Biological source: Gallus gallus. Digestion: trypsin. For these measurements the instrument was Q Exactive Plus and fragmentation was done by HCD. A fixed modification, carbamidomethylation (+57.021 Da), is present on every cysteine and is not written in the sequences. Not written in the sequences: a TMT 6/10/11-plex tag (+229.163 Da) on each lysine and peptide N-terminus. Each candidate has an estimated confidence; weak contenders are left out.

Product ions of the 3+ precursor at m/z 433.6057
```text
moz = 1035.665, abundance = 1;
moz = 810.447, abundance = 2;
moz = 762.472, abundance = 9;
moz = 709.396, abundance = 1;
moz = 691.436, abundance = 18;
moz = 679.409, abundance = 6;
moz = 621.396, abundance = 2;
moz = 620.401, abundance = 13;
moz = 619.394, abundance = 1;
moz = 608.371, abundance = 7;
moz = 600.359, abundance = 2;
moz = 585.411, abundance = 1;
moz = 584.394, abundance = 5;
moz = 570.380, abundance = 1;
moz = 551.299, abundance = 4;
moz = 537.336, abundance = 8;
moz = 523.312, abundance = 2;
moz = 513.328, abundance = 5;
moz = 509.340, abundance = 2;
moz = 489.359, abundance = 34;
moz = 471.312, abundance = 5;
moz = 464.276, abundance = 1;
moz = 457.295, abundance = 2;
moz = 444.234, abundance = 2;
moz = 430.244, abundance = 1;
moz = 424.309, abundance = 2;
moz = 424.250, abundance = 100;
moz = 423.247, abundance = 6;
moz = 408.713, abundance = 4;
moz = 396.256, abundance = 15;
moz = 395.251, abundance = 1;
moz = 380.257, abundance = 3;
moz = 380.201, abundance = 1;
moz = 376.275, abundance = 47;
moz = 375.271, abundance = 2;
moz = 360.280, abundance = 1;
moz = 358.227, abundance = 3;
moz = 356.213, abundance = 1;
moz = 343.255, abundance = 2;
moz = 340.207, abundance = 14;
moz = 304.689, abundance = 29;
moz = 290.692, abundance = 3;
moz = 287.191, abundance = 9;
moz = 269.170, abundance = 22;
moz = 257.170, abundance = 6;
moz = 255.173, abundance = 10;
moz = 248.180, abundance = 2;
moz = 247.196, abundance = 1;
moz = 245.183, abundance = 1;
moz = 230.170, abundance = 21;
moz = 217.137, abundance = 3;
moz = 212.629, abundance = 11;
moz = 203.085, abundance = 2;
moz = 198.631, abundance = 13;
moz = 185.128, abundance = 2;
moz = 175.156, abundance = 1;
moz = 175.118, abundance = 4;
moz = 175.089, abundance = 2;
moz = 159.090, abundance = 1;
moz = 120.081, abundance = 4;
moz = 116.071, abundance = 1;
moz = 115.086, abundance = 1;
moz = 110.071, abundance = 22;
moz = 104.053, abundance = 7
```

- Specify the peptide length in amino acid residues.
  A total of 8 residues.

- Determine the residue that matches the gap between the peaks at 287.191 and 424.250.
  Measured gap 137.059 versus residue mass 137.059: a match to histidine (H).

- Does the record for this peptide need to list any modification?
  No modification to report.

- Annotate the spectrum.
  {"104.053": "Imm-M", "110.071": "Imm-H", "175.089": "internal AM-CO", "185.128": "internal IA", "203.085": "internal AM", "212.629": "b2++", "230.170": "intact tag", "245.183": "y2++", "269.170": "b3++", "287.191": "b1", "304.689": "b4++", "340.207": "b5++", "376.275": "y1", "396.256": "a2", "424.250": "b2", "489.359": "y2", "509.340": "a3", "537.336": "b3", "608.371": "b4", "620.401": "y3", "679.409": "b5", "691.436": "y4", "762.472": "y5", "810.447": "b6"}

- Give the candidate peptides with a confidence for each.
  GHIAAMLK
Reliability: almost certain, 99%

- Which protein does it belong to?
  Malic enzyme (Q90XC0), residues 120 to 127 (other genes whose proteins hold it: 1).

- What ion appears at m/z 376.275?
  m/z 376.275 corresponds to y1, i.e. the last residue (K), charge 1+.